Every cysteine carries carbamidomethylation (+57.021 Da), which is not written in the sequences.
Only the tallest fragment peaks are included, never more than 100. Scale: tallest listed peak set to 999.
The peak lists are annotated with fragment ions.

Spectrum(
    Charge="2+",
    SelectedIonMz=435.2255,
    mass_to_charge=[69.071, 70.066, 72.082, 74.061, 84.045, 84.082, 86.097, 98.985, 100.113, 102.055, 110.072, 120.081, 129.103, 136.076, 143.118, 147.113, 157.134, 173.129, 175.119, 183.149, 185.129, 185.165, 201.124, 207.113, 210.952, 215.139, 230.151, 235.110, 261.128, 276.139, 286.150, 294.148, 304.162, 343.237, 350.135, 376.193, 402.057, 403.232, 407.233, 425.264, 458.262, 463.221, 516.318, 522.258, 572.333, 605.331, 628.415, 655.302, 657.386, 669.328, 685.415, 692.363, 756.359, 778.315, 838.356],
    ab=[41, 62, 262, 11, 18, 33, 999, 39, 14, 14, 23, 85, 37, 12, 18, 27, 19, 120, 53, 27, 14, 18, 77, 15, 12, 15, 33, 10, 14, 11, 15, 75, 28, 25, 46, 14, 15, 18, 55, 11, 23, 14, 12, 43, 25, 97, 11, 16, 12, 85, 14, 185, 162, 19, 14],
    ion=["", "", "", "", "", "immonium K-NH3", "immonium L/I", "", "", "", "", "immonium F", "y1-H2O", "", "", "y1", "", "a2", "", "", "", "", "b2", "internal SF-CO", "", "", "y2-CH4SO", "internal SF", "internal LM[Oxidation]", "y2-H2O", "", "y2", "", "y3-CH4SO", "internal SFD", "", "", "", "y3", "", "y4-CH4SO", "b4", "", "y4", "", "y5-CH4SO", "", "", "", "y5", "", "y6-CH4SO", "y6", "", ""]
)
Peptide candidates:
  ISFDLM[Oxidation]K | 0.99
PTMs: oxidation on M6 | Calculated mass: 868.4364 Da | Mass error: +0.0 ppm | Explained intensity: 72% | Cleavages seen: 6 of 6 | Residues the ladder does not order: none

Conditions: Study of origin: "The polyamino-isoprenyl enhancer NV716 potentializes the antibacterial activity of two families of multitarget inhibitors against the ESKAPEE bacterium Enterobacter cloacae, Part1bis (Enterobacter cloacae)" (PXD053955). Organism(s): Enterobacter cloacae. Sample details: strain: ATCC 23355; material: cell lysate; extract: streptavidin enrichment of click-labelled proteins. Protease used: trypsin. Instrument used: Q Exactive Plus. Charge deconvolution was applied to those fragments whose charge was readable.